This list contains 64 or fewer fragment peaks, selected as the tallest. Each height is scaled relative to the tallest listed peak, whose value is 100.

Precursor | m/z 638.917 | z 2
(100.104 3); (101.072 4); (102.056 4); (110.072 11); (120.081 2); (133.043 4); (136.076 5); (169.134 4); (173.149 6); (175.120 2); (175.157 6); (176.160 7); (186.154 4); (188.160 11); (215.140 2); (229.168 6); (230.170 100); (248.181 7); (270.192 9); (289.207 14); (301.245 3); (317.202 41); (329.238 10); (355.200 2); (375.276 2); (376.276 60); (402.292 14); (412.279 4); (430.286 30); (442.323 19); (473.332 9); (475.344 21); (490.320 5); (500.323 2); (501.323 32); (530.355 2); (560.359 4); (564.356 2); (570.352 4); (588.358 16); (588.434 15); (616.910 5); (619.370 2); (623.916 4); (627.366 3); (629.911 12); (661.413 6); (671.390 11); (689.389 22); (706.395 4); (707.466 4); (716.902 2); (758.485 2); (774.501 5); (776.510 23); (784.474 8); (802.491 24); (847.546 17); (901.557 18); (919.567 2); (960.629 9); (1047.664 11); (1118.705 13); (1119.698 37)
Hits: {"[TMT6plex]-SLASTLVK[TMT6plex]": "99%"}
PTMs: a TMT 6/10/11-plex tag on the N-terminus and a TMT 6/10/11-plex tag on K8
Molecular formula: C52[13C]8H107N11[15N]2O16
Calculated monoisotopic mass: 1275.8168 Da
Explained intensity: 64%
Backbone bonds with an ion: 7 of 7
Residues the ladder does not order: none
Matched peaks:
y1 +K[TMT6plex] 376.276
y2 +V 475.344
y3 +L 588.434
y5 +ST 776.510
y6 +A 847.546
y7 +L 960.629
b1 +[TMT6plex]-S 317.202
b2 +L 430.286
b3 +A 501.323
b4 +S 588.358
b6 +TL 802.491
b7 +V 901.557
b2-H2O 412.279
b5-H2O 671.390
b6-H2O 784.474
a1 289.207
a2 402.292
a3 473.332
a4 560.359
parent-H2O^2+ 629.911
int(TL) 215.140
cleaved tag 230.170

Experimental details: The specimen is from Felis catus. The sample: material: serum. Cleavage enzyme: trypsin. Which instrument? Q Exactive.